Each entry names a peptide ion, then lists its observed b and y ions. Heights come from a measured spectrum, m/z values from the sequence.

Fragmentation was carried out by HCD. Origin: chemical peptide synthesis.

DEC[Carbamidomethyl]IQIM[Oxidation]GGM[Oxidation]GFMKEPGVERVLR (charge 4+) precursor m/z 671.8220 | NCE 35
175.119,"100" "y1+"
245.077,"42" "b2+"
405.107,"83" "b3+"
463.283,"67" "y8++"
591.851,"17" "y10++"
642.651,"50" "y17+++"
657.372,"17" "y11++"
680.346,"17" "y18+++"
759.417,"17" "y13++"
889.956,"8" "y16++"
963.473,"17" "y17++"

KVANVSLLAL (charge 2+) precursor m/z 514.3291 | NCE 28
132.102,"47" "y1+"
203.139,"58" "y2+"
300.179,"5" "b6++"
316.223,"4" "y3+"
356.721,"7" "b7++"
413.263,"12" "b8++"
448.782,"3" "b9++"
512.319,"9" "b5+"
599.351,"14" "b6+"
712.435,"100" "b7+"
825.519,"96" "b8+"
896.556,"50" "b9+"

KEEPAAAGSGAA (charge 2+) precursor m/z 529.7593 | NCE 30
161.092,"27" "y2+"
218.114,"12" "y3+"
258.145,"4" "b2+"
305.146,"5" "y4+"
313.661,"4" "b6++"
349.179,"22" "b7++"
362.167,"15" "y5+"
377.690,"21" "b8++"
387.187,"22" "b3+"
421.206,"9" "b9++"
433.204,"14" "y6+"
449.717,"16" "b10++"
485.235,"16" "b11++"
504.241,"4" "y7+"
555.277,"12" "b5+"
575.278,"1" "y8+"
626.314,"45" "b6+"
672.331,"17" "y9+"
697.352,"43" "b7+"
754.373,"21" "b8+"
801.374,"3" "y10+"
841.405,"18" "b9+"
898.427,"100" "b10+"
969.464,"18" "b11+"

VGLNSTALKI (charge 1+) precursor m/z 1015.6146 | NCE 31
260.197,"70" "y2+"
270.181,"26" "b3+"
373.281,"25" "y3+"
384.224,"48" "b4+"
444.318,"64" "y4+"
545.366,"50" "y5+"
632.398,"32" "y6+"
643.341,"100" "b7+"
746.441,"26" "y7+"
756.425,"62" "b8+"
859.525,"23" "y8+"
884.520,"54" "b9+"
916.546,"20" "y9+"

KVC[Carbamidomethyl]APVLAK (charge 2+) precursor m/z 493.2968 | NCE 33
147.113,"68" "y1+"
218.150,"71" "y2+"
228.171,"15" "b2+"
278.649,"10" "b5++"
331.234,"41" "y3+"
379.715,"2" "y7++"
388.201,"7" "b3+"
430.302,"2" "y4+"
459.238,"37" "b4+"
527.355,"73" "y5+"
556.291,"7" "b5+"
598.392,"29" "y6+"
655.360,"71" "b6+"
758.423,"100" "y7+"
768.444,"29" "b7+"
839.481,"10" "b8+"
857.491,"51" "y8+"

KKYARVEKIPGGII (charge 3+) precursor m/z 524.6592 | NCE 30
129.102,"64" "b2++"
132.102,"58" "y1+"
245.186,"15" "y2+"
257.197,"7" "b2+"
438.259,"3" "b7++"
456.282,"29" "y5+"
491.298,"8" "b4+"
502.306,"5" "b8++"
558.848,"23" "b9++"
576.859,"4" "y11++"
607.374,"5" "b10++"
635.885,"8" "b11++"
658.390,"62" "y12++"
664.396,"100" "b12++"
720.938,"74" "b13++"
722.438,"73" "y13++"
875.510,"8" "b7+"
1116.689,"5" "b9+"

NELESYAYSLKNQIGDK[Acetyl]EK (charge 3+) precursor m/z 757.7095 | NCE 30
147.113,"9" "y1+"
244.093,"100" "b2+"
276.155,"9" "y2+"
357.177,"48" "b3+"
446.261,"24" "y3+"
486.219,"8" "b4+"
551.299,"10" "y9++"
561.288,"7" "y4+"
573.251,"1" "b5+"
607.841,"4" "y10++"
618.309,"47" "y5+"
651.357,"17" "y11++"
731.393,"20" "y6+"
732.888,"31" "y12++"
768.407,"45" "y13++"
849.938,"30" "y14++"
859.452,"9" "y7+"
893.455,"77" "y15++"
957.976,"88" "y16++"
973.495,"37" "y8+"
1014.518,"87" "y17++"
1079.039,"4" "y18++"
1101.590,"23" "y9+"
1214.674,"9" "y10+"
1298.626,"1" "b11+"
1301.706,"19" "y11+"
1464.769,"9" "y12+"
1535.806,"3" "y13+"

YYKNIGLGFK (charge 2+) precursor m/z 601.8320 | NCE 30
147.113,"23" "y1+"
261.158,"11" "y5++"
294.181,"7" "y2+"
327.134,"11" "b2+"
351.203,"16" "y3+"
438.769,"15" "y8++"
464.287,"8" "y4+"
520.300,"38" "y9++"
521.308,"61" "y5+"
569.272,"35" "b4+"
634.392,"62" "y6+"
682.356,"6" "b5+"
876.530,"100" "y8+"
1039.594,"26" "y9+"

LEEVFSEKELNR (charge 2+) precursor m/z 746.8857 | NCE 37
175.119,"17" "y1+"
243.134,"100" "b2+"
289.162,"7" "y2+"
372.177,"60" "b3+"
402.246,"20" "y3+"
438.233,"9" "y7++"
471.245,"5" "b4+"
511.767,"16" "y8++"
531.289,"20" "y4+"
561.301,"7" "y9++"
625.822,"4" "y10++"
659.383,"35" "y5+"
690.344,"4" "y11++"
788.426,"20" "y6+"
875.458,"66" "y7+"
962.483,"1" "b8+"
1022.527,"82" "y8+"
1121.595,"22" "y9+"
1250.638,"21" "y10+"
1379.680,"3" "y11+"

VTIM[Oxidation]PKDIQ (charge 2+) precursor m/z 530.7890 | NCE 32
147.076,"100" "y1+"
201.123,"26" "b2+"
260.160,"8" "y2+"
314.207,"4" "b3+"
374.189,"6" "y6++"
430.731,"6" "y7++"
461.243,"4" "b4+"
503.282,"11" "y4+"
558.296,"5" "b5+"
600.335,"93" "y5+"
686.391,"4" "b6+"
747.371,"39" "y6+"
801.417,"11" "b7+"
860.455,"14" "y7+"
914.502,"7" "b8+"
961.502,"6" "y8+"

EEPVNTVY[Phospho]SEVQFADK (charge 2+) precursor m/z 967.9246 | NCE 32
147.113,"9" "y1+"
259.092,"34" "b2+"
262.140,"18" "y2+"
333.177,"17" "y3+"
356.145,"15" "b3+"
480.245,"39" "y4+"
608.304,"34" "y5+"
633.276,"9" "y10++"
683.800,"5" "y11++"
707.372,"22" "y6+"
836.415,"15" "y7+"
838.882,"46" "y14++"
923.447,"45" "y8+"
1166.477,"100" "y9+"
1265.545,"45" "y10+"
1366.593,"33" "y11+"
1480.636,"35" "y12+"

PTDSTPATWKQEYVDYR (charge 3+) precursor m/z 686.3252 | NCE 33
175.119,"22" "y1+"
199.108,"10" "b2+"
314.135,"12" "b3+"
338.182,"100" "y2+"
401.167,"3" "b4+"
453.209,"6" "y3+"
502.214,"3" "b5+"
550.772,"1" "y8++"
552.278,"4" "y4+"
715.341,"11" "y5+"
778.381,"3" "y12++"
844.384,"12" "y6+"
972.442,"22" "y7+"
1100.537,"16" "y8+"
1286.616,"8" "y9+"
1387.664,"5" "y10+"
1458.701,"2" "y11+"
1555.754,"4" "y12+"